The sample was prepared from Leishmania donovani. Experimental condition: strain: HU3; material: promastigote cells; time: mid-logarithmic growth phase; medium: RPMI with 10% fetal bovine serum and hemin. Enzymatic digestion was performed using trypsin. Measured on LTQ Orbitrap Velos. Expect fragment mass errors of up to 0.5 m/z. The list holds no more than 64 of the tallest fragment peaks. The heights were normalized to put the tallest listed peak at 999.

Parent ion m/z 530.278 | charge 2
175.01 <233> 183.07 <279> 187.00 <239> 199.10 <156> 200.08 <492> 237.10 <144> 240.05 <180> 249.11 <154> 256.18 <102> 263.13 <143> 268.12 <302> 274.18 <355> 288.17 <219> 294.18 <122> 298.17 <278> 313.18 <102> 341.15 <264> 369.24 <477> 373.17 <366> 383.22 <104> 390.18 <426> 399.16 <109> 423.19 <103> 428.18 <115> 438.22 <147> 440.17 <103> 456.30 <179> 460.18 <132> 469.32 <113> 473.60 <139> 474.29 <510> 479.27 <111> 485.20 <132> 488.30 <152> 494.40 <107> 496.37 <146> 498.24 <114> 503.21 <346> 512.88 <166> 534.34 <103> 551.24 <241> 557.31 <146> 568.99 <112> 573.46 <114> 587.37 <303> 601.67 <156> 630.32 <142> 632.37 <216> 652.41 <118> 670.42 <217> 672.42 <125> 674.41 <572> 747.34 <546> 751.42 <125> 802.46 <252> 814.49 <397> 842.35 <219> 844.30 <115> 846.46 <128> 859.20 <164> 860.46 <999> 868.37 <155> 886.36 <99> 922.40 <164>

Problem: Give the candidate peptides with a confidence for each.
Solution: AQLDEITNR (very high, 99%)

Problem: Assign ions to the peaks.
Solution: 860.46 y7; 747.34 y6; 200.08 b2; 390.18 y3; 373.17 y3-NH3; 503.21 y4; 183.07 b2-NH3; 175.01 y1; 670.42 b6; 632.37 y5; 868.37 b8-NH3; 557.31 b5; 428.18 b4; 313.18 b3

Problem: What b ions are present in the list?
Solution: b2, b3, b4, b5 and b6.

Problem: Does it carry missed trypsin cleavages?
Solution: No.

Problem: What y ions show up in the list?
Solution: y1, y3, y4, y5, y6 and y7.